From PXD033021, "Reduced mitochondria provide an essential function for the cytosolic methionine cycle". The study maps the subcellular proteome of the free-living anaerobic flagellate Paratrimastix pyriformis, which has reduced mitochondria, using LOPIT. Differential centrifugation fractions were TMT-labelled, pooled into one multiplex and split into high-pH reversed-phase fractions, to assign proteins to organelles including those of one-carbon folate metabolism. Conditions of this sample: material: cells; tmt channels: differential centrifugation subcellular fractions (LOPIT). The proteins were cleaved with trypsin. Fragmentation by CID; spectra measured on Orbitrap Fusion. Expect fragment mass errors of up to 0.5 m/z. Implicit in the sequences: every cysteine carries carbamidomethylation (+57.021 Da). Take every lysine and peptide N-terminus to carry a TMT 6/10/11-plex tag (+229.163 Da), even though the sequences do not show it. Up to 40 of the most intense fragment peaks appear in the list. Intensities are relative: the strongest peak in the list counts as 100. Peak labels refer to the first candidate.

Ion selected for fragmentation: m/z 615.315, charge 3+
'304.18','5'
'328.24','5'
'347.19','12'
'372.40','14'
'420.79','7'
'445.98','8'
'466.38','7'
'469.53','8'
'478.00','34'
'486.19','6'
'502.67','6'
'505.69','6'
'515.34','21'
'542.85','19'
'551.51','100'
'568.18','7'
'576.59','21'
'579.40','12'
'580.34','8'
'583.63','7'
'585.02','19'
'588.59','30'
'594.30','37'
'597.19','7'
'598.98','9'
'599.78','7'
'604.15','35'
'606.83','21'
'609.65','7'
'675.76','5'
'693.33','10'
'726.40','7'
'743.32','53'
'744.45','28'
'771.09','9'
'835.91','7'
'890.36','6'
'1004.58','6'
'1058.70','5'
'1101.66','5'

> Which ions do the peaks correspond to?
304.18 y2, 743.32 y6, 372.40 y6++, 890.36 y7, 445.98 y7++, 1004.58 y8, 502.67 y8++, 576.59 y9++, 466.38 b2, 579.40 b3, 693.33 b4, 347.19 b4++, 420.79 b5++, 478.00 b6++, 1101.66 b7, 551.51 b7++, 771.09 b11++, 515.34 y4-NH3, 726.40 y6-NH3, 744.45 y6 M+1

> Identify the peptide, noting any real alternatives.
1. HVINFNM[+15.9949]PNDLER (prob. 0.99)

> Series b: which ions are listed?
b2, b3, b4, b5, b6, b7 and b11.

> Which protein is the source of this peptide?
RNA helicase (PAPYR_5201, A0ABQ8UI66), residues 498 to 510.